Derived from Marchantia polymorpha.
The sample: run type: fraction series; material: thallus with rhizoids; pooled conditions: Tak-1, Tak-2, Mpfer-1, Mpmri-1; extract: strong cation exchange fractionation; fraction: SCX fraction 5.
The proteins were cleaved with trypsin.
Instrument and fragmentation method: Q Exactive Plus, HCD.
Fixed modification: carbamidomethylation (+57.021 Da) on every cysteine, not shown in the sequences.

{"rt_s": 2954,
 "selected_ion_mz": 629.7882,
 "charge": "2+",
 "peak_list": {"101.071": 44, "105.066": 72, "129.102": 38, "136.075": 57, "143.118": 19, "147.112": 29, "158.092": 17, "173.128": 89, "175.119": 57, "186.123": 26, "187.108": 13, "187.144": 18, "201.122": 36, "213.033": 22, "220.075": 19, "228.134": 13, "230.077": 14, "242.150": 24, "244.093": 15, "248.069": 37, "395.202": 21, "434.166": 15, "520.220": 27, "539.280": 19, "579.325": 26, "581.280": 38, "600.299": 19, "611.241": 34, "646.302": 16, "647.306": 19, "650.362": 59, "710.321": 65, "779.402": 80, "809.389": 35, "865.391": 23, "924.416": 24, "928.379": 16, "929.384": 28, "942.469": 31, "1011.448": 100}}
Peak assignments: 175.119 is y1+ +R, 579.325 is y4+ +YQL, 650.362 is y5+ +A, 779.402 is y6+ +E, 942.469 is y7+ +Y, 230.077 is b3+ +GGD, 158.092 is y1-NH3+, 101.071 is imm(Q), 136.075 is imm(Y)
Best match: GGDSYEAYQLR
Probability: 0.99
PTMs: none
Formula: C54H79N15O20
Calculated monoisotopic mass: 1257.5626 Da
Precursor mass error: -0.6 ppm
Neutral mass: 1257.562 Da
Residues the ladder does not order: G1-D3, Y8-L10
Probably co-isolated: SCSDVEWYGR (2+), giving 248.069 is b2+, 395.202 is y3+, 581.280 is y4+, 710.321 is y5+, 809.389 is y6+, 924.416 is y7+, 1011.448 is y8+